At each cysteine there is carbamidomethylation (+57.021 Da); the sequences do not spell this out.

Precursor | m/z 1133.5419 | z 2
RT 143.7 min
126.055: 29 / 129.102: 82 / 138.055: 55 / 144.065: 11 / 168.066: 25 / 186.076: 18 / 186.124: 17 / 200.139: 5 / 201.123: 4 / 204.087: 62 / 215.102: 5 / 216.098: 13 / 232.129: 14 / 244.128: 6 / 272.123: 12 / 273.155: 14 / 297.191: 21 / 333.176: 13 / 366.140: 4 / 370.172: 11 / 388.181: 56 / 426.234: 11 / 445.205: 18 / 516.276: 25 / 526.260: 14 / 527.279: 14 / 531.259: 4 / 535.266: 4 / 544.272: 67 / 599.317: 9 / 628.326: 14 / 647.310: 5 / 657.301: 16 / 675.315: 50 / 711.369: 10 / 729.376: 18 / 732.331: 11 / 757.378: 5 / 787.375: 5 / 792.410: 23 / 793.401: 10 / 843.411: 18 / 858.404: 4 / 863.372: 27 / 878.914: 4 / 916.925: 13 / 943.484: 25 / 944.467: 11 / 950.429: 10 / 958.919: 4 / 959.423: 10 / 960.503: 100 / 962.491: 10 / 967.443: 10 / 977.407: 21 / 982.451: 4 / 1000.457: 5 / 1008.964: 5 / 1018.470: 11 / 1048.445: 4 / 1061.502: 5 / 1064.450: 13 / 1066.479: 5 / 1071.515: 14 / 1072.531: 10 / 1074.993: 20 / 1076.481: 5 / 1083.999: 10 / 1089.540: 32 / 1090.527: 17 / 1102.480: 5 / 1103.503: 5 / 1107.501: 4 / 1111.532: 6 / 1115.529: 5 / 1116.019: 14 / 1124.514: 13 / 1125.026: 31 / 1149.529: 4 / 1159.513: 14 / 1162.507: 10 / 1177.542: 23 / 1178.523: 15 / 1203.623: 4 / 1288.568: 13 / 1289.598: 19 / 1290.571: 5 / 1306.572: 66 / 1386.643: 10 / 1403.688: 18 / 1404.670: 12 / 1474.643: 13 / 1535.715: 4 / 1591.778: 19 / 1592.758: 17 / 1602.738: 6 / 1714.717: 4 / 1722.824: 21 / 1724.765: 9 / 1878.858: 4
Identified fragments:
y2 +NV	232.129
y3 +T	333.176
y5 +TT	535.266
y7 +KE	792.410
y9 +PA	960.503
y10 +E	1089.540
y13 +NSI	1403.688
y15 +GM	1591.778
y16 +M	1722.824
y18 +GV	1878.858
y20++ +KD	1061.502
b3 +SGK	273.155
b4 +D	388.181
b5 +G	445.205
b6 +V	544.272
b7 +M	675.315
b8 +G	732.331
b9 +M	863.372
b10 +N	977.407
b11 +S	1064.450
b12 +I	1177.542
b13 +E	1306.572
b15 +PA	1474.643
b16 +K	1602.738
b18++ +ET	916.925
b19++ +T	967.443
b21++ +TN	1074.993
y2-NH3	215.102
y9-NH3	943.484
y10-H2O	1071.515
y10-NH3	1072.531
y15-H2O++	787.375
b4-H2O	370.172
b6-H2O	526.260
b7-H2O	657.301
b10-H2O	959.423
b12-H2O	1159.513
b13-H2O	1288.568
b20-H2O++	1008.964
b21-NH3++	1066.479
a6	516.276
a12	1149.529
precursor-H2O++	1124.514
precursor-NH3++	1125.026
int GK	186.124
int AK	200.139
int SI	201.123
int TN	216.098
int KD	244.128
int DGV	272.123
int PAK	297.191
int EPAK	426.234
int PAKET	527.279
int PAKETT	628.326
Best candidate: SGKDGVMGMNSIEPAKETTTNV
Estimated probability: 99%
Mods: none
Chemical formula: C92H156N26O36S2
From protein: Solute carrier family 2, facilitated glucose transporter member 14 (SLC2A14, Q8TDB8)
Location: 499-520
Organism: Homo sapiens
Observed mass: 2265.069 Da

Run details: The sample under study is from Homo sapiens. Peptides were fragmented with HCD.